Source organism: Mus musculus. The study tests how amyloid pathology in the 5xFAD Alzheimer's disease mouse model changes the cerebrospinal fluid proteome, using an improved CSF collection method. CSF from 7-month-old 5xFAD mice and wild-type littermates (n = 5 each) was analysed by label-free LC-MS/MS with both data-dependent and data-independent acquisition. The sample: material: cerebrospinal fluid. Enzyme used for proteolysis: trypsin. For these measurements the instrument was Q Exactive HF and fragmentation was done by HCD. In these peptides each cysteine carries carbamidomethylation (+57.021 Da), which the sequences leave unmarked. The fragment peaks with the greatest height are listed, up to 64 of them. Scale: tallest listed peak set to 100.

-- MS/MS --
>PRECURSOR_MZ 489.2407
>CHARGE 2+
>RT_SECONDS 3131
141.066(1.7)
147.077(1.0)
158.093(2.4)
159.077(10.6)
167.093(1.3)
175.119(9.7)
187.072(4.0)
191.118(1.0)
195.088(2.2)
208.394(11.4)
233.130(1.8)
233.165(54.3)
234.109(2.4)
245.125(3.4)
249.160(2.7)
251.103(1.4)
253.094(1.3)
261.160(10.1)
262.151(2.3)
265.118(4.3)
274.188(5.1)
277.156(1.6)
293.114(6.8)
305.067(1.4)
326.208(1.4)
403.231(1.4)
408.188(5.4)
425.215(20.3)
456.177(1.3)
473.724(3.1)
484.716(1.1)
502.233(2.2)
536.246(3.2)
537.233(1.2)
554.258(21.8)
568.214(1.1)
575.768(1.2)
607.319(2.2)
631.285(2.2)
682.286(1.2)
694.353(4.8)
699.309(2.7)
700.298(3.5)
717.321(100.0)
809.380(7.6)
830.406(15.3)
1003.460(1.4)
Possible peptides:
* FIYEYSR - 50%
* FLYEYSR - 50%
I/L variants: identical fragment masses.
Observed mass: 976.467 Da
Fragment ions for the leading candidate:
y1 175.119
y2 262.151
y3 425.215
y4 554.258
y5 717.321
y6 830.406
b2 261.160
y1-NH3 158.093
y2-NH3 245.125
y3-NH3 408.188
y4-H2O 536.246
y4-NH3 537.233
y5-H2O 699.309
y5-NH3 700.298
a2 233.165
IY-CO internal 249.160
YS internal 251.103
YE-CO internal 265.118
IY internal 277.156
YE internal 293.114
YEY internal 456.177